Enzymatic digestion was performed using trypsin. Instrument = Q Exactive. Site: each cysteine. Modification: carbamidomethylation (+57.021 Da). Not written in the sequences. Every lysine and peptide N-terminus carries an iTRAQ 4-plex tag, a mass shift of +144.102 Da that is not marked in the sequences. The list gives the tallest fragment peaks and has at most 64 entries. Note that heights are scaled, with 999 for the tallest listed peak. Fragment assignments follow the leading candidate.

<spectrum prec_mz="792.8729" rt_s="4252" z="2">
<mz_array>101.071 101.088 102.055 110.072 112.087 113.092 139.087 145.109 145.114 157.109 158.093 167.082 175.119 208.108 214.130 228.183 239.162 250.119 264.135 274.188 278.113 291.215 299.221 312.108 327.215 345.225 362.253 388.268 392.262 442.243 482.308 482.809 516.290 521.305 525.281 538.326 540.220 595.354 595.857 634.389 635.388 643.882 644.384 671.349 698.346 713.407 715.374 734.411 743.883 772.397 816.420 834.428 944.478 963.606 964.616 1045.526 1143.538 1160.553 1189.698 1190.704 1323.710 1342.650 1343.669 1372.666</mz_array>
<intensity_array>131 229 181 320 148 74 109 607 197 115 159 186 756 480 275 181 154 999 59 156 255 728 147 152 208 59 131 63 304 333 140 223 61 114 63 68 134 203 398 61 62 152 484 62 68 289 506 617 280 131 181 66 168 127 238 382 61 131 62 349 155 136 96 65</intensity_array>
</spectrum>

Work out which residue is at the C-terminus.
Arginine, written R.

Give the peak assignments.
Imm-Q	101.07
Imm-E	102.06
Imm-R-NH3	112.09
whole tag	145.11
y_1-H2O	157.11
y_1-NH3	158.09
y_1	175.12
b_1	312.11
b_2-H3PO4	327.22
b_3-H3PO4	442.24
b_3	540.22
b_5-H3PO4	671.35
y_6-NH3	698.35
y_6	715.37
parent-H3PO4^2	743.88
b_6-H3PO4	772.40
y_7	816.42
y_8	944.48
y_9	1045.53
y_10-NH3	1143.54
y_10	1160.55

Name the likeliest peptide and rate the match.
S(+79.97)IDTQTPSVQER
Posterior probability: 0.99

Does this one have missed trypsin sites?
There are none.

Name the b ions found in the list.
b1 and b3.

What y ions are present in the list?
y1, y6, y7, y8, y9 and y10.